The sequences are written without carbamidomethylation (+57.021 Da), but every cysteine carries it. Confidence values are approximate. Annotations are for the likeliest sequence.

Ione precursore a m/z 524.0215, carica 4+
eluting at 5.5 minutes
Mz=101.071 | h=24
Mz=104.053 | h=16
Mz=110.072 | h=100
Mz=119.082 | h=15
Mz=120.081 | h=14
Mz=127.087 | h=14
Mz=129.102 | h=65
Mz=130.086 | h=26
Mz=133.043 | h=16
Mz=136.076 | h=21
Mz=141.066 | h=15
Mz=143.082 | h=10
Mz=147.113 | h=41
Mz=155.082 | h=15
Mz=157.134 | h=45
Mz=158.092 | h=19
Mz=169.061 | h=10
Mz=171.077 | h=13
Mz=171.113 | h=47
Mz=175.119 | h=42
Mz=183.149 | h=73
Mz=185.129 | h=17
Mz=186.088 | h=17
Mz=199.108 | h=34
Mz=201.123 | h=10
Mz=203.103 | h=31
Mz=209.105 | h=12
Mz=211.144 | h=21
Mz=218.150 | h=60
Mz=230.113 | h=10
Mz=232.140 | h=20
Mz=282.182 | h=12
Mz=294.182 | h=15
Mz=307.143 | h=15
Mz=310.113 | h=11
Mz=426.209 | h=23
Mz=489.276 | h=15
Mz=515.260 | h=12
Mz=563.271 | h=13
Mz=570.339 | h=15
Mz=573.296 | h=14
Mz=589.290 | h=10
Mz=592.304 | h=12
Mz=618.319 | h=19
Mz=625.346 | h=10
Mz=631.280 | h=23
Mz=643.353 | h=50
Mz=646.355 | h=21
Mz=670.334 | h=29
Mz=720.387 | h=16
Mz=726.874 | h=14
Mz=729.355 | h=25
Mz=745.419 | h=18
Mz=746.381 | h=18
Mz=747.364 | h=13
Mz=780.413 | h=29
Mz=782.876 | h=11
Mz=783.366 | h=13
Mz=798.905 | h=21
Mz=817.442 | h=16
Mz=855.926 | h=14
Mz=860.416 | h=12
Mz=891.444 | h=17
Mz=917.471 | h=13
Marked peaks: y1 +K (147.11), y2 +A (218.15), y6 (643.35), y7 +H (780.41), y8 +H (917.47), y10^2 +DI (573.30), y12^2 +GH (670.33), y13^2 +L (726.87), y15^2 +GS (798.91), y16^2 +N (855.93), y17^2 +A (891.44), b2 +TP (199.11), y1-H2O (129.10), y1-NH3 (130.09), y2-NH3 (201.12), y6-H2O (625.35), b3-H2O (294.18), a2 (171.11), internal PIA (282.18), internal GHD (310.11), internal PRGD (426.21), immonium H (110.07)
Putative peptide: TPIANGSLGHDIHHPRGDAK [0.99]
Chemical formula: C89H141N31O28
Calculated mass: 2092.0562 Da
Bonds covered: 12 of 19
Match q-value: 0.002
Measured neutral mass: 2092.057 Da
Residues the ladder does not order: T1-P2, G6-S7, G9-H10, D11-I12, P15-D18

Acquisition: Cleaved with trypsin. Setup: Q Exactive, HCD.